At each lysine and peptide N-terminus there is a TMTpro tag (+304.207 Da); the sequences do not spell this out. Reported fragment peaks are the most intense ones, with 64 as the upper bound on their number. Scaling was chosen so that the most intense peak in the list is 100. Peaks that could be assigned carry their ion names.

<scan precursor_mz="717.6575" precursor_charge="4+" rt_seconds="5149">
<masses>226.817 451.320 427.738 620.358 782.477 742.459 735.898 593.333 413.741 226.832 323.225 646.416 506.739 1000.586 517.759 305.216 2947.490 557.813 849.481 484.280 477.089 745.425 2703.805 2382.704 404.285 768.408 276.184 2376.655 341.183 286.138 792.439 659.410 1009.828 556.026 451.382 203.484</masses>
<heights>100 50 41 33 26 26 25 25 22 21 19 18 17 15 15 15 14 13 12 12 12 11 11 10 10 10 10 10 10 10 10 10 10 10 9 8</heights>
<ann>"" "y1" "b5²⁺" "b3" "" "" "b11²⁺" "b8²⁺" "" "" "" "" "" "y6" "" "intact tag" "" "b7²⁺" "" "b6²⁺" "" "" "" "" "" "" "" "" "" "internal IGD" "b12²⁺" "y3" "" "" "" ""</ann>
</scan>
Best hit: TN[+0.9840]VPHIFAIGDIVGQPMLAHK (confidence 0.95)
Mods: deamidation on N2; Chemical formula: C119[13C]14H213N29[15N]4O34S; Calculated mass: 2866.6025 Da; Mass error: -0.5 ppm; Intensity explained: 38%; Backbone bonds with an ion: 10 of 20; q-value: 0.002; Measured neutral mass: 2866.601 Da; Residues whose order the peaks leave open: T1-V3, P4-H5, I9-D11, V13-Q15, P16-L18, A19-H20

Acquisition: Protein cleavage by trypsin. Instrument: Orbitrap Fusion Lumos.